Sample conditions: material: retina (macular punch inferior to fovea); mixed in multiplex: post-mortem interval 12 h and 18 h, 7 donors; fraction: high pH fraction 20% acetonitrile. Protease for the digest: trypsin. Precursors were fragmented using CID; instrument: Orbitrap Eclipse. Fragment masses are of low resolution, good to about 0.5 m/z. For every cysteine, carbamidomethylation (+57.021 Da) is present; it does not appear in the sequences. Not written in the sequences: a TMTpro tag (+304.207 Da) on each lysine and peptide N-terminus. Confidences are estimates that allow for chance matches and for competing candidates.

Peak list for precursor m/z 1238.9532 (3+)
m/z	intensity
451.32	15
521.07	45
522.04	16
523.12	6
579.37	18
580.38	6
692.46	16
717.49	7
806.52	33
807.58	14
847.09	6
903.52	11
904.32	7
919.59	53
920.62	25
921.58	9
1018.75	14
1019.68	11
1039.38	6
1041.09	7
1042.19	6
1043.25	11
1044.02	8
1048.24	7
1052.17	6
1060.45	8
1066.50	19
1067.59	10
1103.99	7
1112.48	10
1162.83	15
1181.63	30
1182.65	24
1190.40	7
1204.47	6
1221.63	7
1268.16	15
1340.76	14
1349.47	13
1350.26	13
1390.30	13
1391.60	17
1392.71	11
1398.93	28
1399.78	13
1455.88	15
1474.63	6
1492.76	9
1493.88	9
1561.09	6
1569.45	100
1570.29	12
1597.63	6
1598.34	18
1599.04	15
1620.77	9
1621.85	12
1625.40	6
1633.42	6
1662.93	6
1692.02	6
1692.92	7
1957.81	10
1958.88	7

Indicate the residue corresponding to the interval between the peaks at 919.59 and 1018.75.
Observed 99.16, residue mass 99.07, matched to valine (V).

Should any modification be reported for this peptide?
No modifications to list.

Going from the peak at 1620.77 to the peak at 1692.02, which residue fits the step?
The spacing comes out at 71.25. That corresponds to alanine (A), residue mass 71.04.

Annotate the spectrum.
[(451.32, "y1 +K"), (579.37, "y2 +Q"), (692.46, "y3 +L"), (806.52, "y4 +N"), (919.59, "y5 +L"), (1018.75, "y6 +V"), (1048.24, "y16++"), (1162.83, "y18++ +TQ"), (717.49, "b4"), (903.52, "b6 +GE"), (1066.50, "b7 +Y"), (1181.63, "b8 +D"), (1391.60, "b10 +PL"), (1492.76, "b11 +T"), (1620.77, "b12 +Q"), (1692.02, "b13 +A"), (1349.47, "b22++"), (1398.93, "b23++ +V"), (1060.45, "b17-H2O++"), (580.38, "y2 M+1"), (807.58, "y4 M+1"), (920.62, "y5 M+1"), (1019.68, "y6 M+1"), (1067.59, "b7 M+1"), (1182.65, "b8 M+1"), (1392.71, "b10 M+1"), (1493.88, "b11 M+1"), (1692.92, "b13 M+1")]

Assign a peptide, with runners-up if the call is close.
SPDLGEYDPLTQADSDESEDDLVLNLQK, probability 99%

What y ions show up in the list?
y1, y2, y3, y4, y5, y6, y16 and y18.

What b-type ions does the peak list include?
b4, b6, b7, b8, b10, b11, b12, b13, b22 and b23.